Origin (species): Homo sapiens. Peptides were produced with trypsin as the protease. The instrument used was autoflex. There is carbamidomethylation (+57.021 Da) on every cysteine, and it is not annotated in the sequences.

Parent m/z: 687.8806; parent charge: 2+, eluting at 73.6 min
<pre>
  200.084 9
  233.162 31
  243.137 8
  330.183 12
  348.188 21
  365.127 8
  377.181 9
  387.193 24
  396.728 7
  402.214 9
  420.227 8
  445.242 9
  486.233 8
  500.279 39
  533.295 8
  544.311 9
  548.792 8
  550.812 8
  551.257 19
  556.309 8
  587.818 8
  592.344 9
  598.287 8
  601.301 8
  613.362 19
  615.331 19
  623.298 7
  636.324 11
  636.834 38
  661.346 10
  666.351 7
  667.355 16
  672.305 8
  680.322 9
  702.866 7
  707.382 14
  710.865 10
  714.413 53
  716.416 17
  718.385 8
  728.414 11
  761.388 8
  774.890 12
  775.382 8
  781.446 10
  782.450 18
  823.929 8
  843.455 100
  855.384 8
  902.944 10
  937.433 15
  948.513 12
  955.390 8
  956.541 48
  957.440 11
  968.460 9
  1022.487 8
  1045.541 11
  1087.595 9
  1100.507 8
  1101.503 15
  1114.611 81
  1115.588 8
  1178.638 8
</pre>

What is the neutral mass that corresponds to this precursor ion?
M = (m/z − 1.00728) × 2 = 1373.747 Da.

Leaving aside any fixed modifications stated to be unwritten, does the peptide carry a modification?
No, none to report.

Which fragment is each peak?
387.193 is y3, 500.279 is y4, 613.362 is y5, 714.413 is y6, 843.455 is y7, 956.541 is y8, 1114.611 is y10, 348.188 is b3, 661.346 is b6, 548.792 is y10-H2O++, 330.183 is b3-H2O, 233.162 is a2

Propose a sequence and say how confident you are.
FISALETILPDR - 99%

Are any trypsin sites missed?
The peptide contains none.

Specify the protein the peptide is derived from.
Ral GTPase-activating protein subunit beta (RALGAPB, Q86X10), residues 585 to 596.

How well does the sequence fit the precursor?
The theoretical m/z is 687.8850, which gives an error of -6.4 ppm.